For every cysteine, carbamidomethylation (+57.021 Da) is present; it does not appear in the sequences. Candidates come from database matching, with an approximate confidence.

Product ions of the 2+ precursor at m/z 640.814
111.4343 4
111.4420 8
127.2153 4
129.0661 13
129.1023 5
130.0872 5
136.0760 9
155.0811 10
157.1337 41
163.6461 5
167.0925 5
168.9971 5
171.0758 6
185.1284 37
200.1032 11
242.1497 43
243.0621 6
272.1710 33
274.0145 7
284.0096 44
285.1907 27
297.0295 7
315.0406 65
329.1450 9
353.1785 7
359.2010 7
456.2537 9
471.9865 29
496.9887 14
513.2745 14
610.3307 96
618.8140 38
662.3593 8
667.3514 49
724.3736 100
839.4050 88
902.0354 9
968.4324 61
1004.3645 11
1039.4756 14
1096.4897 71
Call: LAGAEDGGPGPSPR (0.99)
PTMs: none | Chemical formula: C53H85N17O20 | Source protein: Multiple epidermal growth factor-like domains protein 8 (MEGF8, Q7Z7M0) | Neutral mass: 1279.613 Da | Stretches of unproven order: L1-A2, P13-R14
Annotated peaks:
* 724.3736 = y(8)+
* 610.3307 = y(6)+
* 839.4050 = y(9)+
* 1096.4897 = y(12)+
* 968.4324 = y(10)+
* 667.3514 = y(7)+
* 242.1497 = b(3)+
* 157.1337 = a(2)+
* 185.1284 = b(2)+
* 272.1710 = y(2)+
* 1039.4756 = y(11)+
* 513.2745 = y(5)+
* 129.0661 = int(AG)
* 200.1032 = int(AGA)
* 155.0811 = int(GP)
* 456.2537 = y(4)+
* 329.1450 = int(AGAE)
* 359.2010 = y(3)+

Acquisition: Biological source: Homo sapiens. Fragmentation by HCD.